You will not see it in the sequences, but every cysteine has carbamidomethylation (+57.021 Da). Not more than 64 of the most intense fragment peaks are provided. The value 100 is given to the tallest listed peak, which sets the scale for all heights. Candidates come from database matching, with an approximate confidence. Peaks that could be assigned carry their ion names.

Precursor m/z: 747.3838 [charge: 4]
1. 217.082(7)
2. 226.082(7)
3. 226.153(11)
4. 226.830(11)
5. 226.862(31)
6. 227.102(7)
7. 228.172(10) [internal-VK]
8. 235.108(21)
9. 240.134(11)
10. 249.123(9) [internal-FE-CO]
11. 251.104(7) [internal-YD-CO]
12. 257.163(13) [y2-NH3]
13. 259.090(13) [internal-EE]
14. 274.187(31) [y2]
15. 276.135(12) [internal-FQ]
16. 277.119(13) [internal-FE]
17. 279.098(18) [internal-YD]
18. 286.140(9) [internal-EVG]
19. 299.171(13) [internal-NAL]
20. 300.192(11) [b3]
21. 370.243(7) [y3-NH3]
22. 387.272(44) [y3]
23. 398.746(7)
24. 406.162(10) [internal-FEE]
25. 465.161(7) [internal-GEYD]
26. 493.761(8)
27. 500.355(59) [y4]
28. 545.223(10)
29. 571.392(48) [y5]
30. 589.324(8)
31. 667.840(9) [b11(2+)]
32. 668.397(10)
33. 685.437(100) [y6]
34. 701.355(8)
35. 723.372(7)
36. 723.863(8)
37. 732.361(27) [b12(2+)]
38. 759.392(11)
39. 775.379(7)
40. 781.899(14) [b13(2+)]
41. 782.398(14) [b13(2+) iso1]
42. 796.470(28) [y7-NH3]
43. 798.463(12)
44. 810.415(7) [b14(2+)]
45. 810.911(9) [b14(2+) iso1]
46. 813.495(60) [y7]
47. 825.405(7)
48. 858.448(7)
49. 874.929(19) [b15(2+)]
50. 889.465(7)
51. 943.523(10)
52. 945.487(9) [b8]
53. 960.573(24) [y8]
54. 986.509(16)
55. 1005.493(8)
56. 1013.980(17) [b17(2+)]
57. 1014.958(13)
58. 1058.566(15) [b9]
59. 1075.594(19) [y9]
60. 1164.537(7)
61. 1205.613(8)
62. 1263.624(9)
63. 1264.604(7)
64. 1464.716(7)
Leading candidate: SLVKKNCDLFEEVGEYDFQNALIVR - high
Explained intensity: 70%
Bond coverage: 16 of 24
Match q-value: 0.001
From protein: Albumin (ALB, P35747)
Organism: Equus caballus
Observed mass: 2985.506 Da

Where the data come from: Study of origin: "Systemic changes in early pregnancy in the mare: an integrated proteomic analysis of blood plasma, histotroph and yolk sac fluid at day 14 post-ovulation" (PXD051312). In terms of species, the sample is from Equus caballus. Sample conditions: health: non-pregnant; time: day 14 post-ovulation. The peptides come from proteins digested with trypsin. Tandem mass spectra were obtained by HCD.